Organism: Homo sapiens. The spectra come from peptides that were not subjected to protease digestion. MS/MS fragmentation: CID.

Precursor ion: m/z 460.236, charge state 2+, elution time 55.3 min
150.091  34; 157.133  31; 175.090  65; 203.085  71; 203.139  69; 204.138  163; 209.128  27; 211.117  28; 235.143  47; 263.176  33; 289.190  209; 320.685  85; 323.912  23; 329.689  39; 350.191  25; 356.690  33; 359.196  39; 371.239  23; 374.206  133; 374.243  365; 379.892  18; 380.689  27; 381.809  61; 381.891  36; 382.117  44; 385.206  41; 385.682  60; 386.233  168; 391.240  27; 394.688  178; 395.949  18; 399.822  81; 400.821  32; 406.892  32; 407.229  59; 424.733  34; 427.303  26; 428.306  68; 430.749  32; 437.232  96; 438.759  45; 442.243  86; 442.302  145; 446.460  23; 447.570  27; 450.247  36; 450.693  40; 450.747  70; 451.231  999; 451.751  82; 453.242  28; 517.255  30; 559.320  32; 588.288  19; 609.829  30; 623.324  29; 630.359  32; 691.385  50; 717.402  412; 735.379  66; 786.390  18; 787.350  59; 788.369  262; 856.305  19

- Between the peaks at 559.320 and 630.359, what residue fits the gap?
  Here the gap is 71.039, a match for alanine (A) with its residue mass of 71.037.

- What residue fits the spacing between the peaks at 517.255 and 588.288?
  A gap of 71.033 fits alanine (A), residue mass 71.037.

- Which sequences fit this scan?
  AMSARAEAI (confident)

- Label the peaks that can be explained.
  y(2) 203.139
y(5) 559.320
y(6) 630.359
y(7) 717.402
y(7) 2+ 359.196
b(2) 203.085
b(5) 517.255
b(6) 588.288
b(8) 788.369
b(8) 2+ 394.688
y(4)-H2O 385.206
y(7)-H2O 2+ 350.191
b(8)-H2O 2+ 385.682
a(2) 175.090
prec-H2O 2+ 451.231